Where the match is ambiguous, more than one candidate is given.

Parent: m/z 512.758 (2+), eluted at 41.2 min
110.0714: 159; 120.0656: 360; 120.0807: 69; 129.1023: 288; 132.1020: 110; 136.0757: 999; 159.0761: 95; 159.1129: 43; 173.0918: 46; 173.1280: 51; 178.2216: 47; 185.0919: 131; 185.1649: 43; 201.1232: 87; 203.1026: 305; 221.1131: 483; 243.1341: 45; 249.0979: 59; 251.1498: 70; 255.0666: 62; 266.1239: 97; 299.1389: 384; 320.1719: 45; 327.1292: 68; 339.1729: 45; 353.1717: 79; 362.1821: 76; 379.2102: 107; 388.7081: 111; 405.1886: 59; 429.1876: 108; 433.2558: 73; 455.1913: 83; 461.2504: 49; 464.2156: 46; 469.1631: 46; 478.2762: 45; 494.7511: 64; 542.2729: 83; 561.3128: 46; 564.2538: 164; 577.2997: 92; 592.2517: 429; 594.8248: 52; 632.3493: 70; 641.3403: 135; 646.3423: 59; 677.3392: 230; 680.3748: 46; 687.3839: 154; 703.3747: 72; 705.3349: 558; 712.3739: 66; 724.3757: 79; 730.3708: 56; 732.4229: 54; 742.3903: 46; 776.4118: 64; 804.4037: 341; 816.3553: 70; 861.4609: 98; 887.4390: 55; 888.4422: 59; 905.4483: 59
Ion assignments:
m/z 120.0656: y1 +T
m/z 221.1131: y2 +T
m/z 455.1913: b3 +YYQ
m/z 592.2517: b4 +H
m/z 705.3349: b5 +I
m/z 353.1717: b5++
m/z 804.4037: b6 +V
m/z 905.4483: b7 +T
m/z 203.1026: y2-H2O
m/z 680.3748: y6-H2O
m/z 887.4390: b7-H2O
m/z 299.1389: a2
m/z 564.2538: a4
m/z 677.3392: a5
m/z 776.4118: a6
m/z 173.1280: internal VT-CO
m/z 201.1232: internal VT
m/z 251.1498: internal HI
m/z 266.1239: internal QH
m/z 379.2102: internal QHI
m/z 429.1876: internal YQH
m/z 478.2762: internal QHIV
m/z 542.2729: internal YQHI
m/z 110.0714: imm(H)
m/z 136.0757: imm(Y)
m/z 888.4422: b7-H2O isotope
ID: YYQHIVTT
Certainty: 99%
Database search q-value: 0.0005; Protein match: Prenylcysteine oxidase 1 (PCYOX1, Q9UHG3); Location: 339-346; Species: Homo sapiens; Neutral mass: 1023.501 Da; Residues the ladder does not order: Y1-Q3

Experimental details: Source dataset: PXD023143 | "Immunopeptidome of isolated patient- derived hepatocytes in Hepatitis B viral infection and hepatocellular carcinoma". Organism of origin: Homo sapiens. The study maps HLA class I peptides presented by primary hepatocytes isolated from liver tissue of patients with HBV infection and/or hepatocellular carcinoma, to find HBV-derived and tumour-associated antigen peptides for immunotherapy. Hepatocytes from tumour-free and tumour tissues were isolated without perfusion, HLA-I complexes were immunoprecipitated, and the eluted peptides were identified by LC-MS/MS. Conditions of this sample: extract: HLA-I bound peptides (immunoprecipitation). Digestion: none; peptides measured without protease treatment. Instrument used: Orbitrap Fusion Lumos. Fragmentation used: HCD.